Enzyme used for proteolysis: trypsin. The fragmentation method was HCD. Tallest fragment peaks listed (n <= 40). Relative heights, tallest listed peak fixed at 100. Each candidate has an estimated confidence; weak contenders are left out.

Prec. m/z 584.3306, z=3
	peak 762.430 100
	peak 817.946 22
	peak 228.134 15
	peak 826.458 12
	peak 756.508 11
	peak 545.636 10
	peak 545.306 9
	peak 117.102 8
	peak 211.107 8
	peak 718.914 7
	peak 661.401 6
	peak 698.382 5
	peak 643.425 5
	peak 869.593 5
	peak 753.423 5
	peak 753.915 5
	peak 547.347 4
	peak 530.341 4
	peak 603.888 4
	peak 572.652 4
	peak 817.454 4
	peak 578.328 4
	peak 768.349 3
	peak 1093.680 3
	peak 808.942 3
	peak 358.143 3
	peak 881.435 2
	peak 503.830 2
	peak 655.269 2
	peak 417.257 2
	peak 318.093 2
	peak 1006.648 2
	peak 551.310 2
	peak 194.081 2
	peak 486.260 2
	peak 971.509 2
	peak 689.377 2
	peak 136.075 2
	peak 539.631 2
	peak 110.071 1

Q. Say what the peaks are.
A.
- y3 +NRK, 417.257
- y4 +L, 530.341
- y5 +L, 643.425
- y6 +L, 756.508
- y7 +I, 869.593
- y8 +H, 1006.648
- y8++, 503.830
- y9 +S, 1093.680
- y9++, 547.347
- y10++ +I, 603.888
- y11++ +D, 661.401
- y12++ +D, 718.914
- y13++ +S, 762.430
- y14++ +Q, 826.458
- y14+++, 551.310
- b2 +VQ, 228.134
- y13-H2O++, 753.423
- y13-NH3++, 753.915
- y14-H2O++, 817.454
- y14-NH3++, 817.946
- b2-NH3, 211.107
- precursor-H2O+++, 578.328
- internal SDD, 318.093
- Imm-H, 110.071

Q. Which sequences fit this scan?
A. VQSDDISHILLLNRK (0.99)